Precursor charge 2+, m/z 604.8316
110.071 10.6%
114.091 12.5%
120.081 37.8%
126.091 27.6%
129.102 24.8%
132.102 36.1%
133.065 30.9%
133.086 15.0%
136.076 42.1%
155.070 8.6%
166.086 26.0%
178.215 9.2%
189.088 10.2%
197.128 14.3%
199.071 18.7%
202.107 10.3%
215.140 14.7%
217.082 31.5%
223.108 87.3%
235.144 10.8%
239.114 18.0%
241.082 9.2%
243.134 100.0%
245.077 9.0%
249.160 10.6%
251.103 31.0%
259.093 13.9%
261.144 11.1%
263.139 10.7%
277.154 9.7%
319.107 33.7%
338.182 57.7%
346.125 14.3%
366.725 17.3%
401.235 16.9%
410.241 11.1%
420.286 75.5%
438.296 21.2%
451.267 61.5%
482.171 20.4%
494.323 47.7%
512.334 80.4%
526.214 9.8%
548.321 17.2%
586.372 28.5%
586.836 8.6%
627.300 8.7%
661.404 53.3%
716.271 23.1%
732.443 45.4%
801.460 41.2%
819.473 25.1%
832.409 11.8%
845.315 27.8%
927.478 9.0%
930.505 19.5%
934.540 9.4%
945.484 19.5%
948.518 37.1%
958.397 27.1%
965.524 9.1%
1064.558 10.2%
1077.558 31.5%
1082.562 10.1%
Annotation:
m/z 132.10: y1 +L
m/z 261.14: y2 +E
m/z 239.11: b2 +TH
m/z 338.18: b3 +V
m/z 451.27: b4 +L
m/z 548.32: b5 +P
m/z 661.40: b6 +I
m/z 732.44: b7 +A
m/z 366.73: b7^2
m/z 819.47: b8 +S
m/z 410.24: b8^2
m/z 948.52: b9 +E
m/z 1077.56: b10 +E
m/z 114.09: y1-H2O
m/z 243.13: y2-H2O
m/z 801.46: b8-H2O
m/z 401.24: b8-H2O^2
m/z 930.51: b9-H2O
m/z 346.13: int SEE
m/z 627.30: int PIASEE
m/z 110.07: imm H
Top hit: THVLPIASEEL (confidence 99%)
Modified residues: none | Chemical formula: C54H89N13O18 | Calculated monoisotopic mass: 1207.6449 Da | Precursor error: +3.1 ppm | Share of listed intensity explained: 39% | Bonds covered: 9 of 10 | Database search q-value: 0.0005 | Species: Homo sapiens

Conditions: Species of origin: Homo sapiens. Enzyme: none (no digestion step). Acquired on Orbitrap Fusion Lumos with HCD.